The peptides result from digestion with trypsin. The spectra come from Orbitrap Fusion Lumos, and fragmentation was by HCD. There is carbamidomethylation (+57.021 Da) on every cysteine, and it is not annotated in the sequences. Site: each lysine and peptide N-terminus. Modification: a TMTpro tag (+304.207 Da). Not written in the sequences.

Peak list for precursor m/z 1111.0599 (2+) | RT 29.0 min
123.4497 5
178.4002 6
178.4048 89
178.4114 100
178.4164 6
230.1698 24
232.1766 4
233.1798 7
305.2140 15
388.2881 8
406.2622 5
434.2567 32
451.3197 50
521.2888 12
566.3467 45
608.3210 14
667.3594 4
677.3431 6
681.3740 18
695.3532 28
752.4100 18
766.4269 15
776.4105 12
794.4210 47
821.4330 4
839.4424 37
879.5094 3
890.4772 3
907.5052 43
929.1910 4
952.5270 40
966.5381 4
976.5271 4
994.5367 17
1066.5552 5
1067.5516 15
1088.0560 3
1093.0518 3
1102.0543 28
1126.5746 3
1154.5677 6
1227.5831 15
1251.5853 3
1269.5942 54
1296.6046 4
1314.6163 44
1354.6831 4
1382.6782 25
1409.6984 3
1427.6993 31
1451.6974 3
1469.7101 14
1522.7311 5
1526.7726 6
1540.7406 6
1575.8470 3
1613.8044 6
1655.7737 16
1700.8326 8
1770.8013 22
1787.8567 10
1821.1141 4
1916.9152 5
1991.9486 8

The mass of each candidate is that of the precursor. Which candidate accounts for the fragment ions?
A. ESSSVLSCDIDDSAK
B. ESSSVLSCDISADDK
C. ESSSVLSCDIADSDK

Choice B (ESSSVLSCDISADDK).

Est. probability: 0.99
Interpreted peaks:
intact tag	305.2140
a1	406.2622
b1	434.2567
y1	451.3197
b2	521.2888
y2	566.3467
b3	608.3210
a4	667.3594
b4-H2O	677.3431
y3	681.3740
b4	695.3532
y4	752.4100
a5	766.4269
b5-H2O	776.4105
b5	794.4210
y5-H2O	821.4330
y5	839.4424
a6	879.5094
b6	907.5052
y6	952.5270
a7	966.5381
b7-H2O	976.5271
b7	994.5367
y7	1067.5516
parent-H2O++	1102.0543
a8	1126.5746
b8	1154.5677
y8	1227.5831
b9-H2O	1251.5853
b9	1269.5942
y9-H2O	1296.6046
y9	1314.6163
a10	1354.6831
b10	1382.6782
y10-H2O	1409.6984
y10	1427.6993
b11-H2O	1451.6974
b11	1469.7101
b12-H2O	1522.7311
y11	1526.7726
b12	1540.7406
y12	1613.8044
b13	1655.7737
y13	1700.8326
b14	1770.8013
y14	1787.8567